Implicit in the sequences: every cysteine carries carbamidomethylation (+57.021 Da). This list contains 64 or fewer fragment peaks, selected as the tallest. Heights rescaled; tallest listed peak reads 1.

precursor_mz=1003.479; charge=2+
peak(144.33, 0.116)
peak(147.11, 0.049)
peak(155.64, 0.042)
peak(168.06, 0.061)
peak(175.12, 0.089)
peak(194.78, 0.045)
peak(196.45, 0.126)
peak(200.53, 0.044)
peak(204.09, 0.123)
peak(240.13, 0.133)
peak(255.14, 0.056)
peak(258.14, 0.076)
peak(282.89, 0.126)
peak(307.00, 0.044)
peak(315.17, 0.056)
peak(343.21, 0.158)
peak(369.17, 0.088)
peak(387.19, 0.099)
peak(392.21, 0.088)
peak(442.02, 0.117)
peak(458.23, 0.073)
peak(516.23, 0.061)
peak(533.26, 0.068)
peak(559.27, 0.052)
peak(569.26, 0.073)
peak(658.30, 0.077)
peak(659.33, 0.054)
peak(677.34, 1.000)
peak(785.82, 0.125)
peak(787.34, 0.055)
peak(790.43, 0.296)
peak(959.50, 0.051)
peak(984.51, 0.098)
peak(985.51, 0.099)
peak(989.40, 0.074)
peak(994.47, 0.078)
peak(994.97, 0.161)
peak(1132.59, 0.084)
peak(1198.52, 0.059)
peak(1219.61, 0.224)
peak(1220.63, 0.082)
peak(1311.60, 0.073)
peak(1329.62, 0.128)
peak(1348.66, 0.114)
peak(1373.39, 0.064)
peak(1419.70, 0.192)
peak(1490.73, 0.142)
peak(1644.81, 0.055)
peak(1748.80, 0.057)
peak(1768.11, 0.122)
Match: EKEEAAESDQVLPSTSGTK
Estimated confidence: 0.99
PTMs: none | Backbone bonds with an ion: 12 of 18 | Taxon: Sparus aurata | Residues the ladder does not order: E1-K2, Q10-V11, P13-T15, S16-T18
Assignments: 147.11 is y1 | 392.21 is y4 | 677.34 is y7 | 790.43 is y8 | 1132.59 is y11 | 1219.61 is y12 | 1348.66 is y13 | 1419.70 is y14 | 1490.73 is y15 | 1748.80 is y17 | 258.14 is b2 | 387.19 is b3 | 516.23 is b4 | 658.30 is b6 | 787.34 is b7 | 989.40 is b9 | 1329.62 is b12 | 659.33 is y7-H2O | 240.13 is b2-H2O | 369.17 is b3-H2O | 569.26 is b5-H2O | 1198.52 is b11-H2O | 1311.60 is b12-H2O | 994.47 is parent-H2O^2 | 994.97 is parent-NH3^2

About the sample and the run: Sample species: Sparus aurata. Sample details: material: skin mucus; treatment: hypoxia. The protease used was trypsin. Data were collected on Q Exactive.